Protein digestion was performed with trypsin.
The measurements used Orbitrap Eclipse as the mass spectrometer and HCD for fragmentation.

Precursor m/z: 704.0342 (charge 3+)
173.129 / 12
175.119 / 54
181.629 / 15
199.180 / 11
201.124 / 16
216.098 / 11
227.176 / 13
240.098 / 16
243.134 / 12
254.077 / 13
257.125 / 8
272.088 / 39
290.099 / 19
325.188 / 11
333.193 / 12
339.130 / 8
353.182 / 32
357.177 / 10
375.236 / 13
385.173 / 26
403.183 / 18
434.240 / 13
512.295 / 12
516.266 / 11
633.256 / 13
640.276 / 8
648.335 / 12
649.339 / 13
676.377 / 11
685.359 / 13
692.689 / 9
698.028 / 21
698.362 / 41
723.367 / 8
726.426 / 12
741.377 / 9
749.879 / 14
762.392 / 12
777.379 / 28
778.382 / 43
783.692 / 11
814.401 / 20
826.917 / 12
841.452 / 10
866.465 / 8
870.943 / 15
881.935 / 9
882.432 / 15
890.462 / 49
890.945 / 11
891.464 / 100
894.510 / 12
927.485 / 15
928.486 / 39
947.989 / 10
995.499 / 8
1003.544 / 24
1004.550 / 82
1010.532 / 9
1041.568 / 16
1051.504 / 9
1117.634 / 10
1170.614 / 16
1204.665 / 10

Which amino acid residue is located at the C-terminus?
It is arginine (R).

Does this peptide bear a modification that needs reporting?
None.

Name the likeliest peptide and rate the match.
QQLLEEAQELSDTLHSLR
Confidence: 0.99
Also possible: nothing close

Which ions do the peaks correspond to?
y1 = 175.119; precursor-17^3 = 698.362; y8 = 928.486; b3-17 = 353.182; precursor-18^3 = 698.028; y14^2 = 814.401; b2-17 = 240.098; y10 = 1170.614; y9 = 1041.568; y16^2 = 927.485; y15^2 = 870.943; y13^2 = 749.879; y12^2 = 685.359; y3 = 375.236; y6 = 726.426; y4 = 512.295; y7 = 841.452; b6 = 741.377; b9-18 = 1051.504; b6-18 = 723.367; b2 = 257.125
Likely co-fragmented peptide: DSSLLLEDVTWK/2 at m/z 703.37, with b3 = 290.099; y2 = 333.193; b4 = 403.183; y3 = 434.240; b5 = 516.266; y5 = 648.335; y6 = 777.379; y7 = 890.462; y8 = 1003.544